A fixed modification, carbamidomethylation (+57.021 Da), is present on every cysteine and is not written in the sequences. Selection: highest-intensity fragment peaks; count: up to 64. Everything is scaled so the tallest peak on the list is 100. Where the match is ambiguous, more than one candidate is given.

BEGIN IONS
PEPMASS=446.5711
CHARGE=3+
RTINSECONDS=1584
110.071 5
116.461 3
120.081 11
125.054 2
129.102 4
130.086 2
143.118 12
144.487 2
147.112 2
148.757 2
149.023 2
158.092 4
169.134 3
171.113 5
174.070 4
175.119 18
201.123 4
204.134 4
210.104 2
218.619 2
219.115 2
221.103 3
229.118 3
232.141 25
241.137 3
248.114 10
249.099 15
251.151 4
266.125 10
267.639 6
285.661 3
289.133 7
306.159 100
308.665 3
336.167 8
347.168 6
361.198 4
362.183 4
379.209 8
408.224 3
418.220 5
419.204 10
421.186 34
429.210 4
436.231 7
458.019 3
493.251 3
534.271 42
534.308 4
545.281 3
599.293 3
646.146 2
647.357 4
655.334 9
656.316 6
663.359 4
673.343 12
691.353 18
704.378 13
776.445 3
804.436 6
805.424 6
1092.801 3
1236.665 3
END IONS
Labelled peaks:
175.119 → y1+
306.159 → y2+
421.186 → y3+
534.271 → y4+
267.639 → y4++
647.357 → y5+
704.378 → y6+
805.424 → y7+
266.125 → b2+
379.209 → b3+
436.231 → b4+
218.619 → b4++
691.353 → b7+
804.436 → b8+
158.092 → y1-NH3+
289.133 → y2-NH3+
248.114 → b2-H2O+
249.099 → b2-NH3+
125.054 → b2-NH3++
361.198 → b3-H2O+
362.183 → b3-NH3+
418.220 → b4-H2O+
419.204 → b4-NH3+
210.104 → b4-NH3++
308.665 → b6-H2O++
673.343 → b7-H2O+
663.359 → a7+
776.445 → a8+
143.118 → internal-LG-CO
171.113 → internal-LG
201.123 → internal-ID-CO
229.118 → internal-ID
251.151 → internal-HL
110.071 → imm H
Peptide call: QHLGPTGIIDMR 99%
Formula: C57H96N18O17S
Monoisotopic mass: 1336.6922 Da
Error: -0.5 ppm
Matched intensity: 74%
Precursor neutral mass: 1336.691 Da

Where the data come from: Proteins were cut into peptides with trypsin. Recorded on Q Exactive.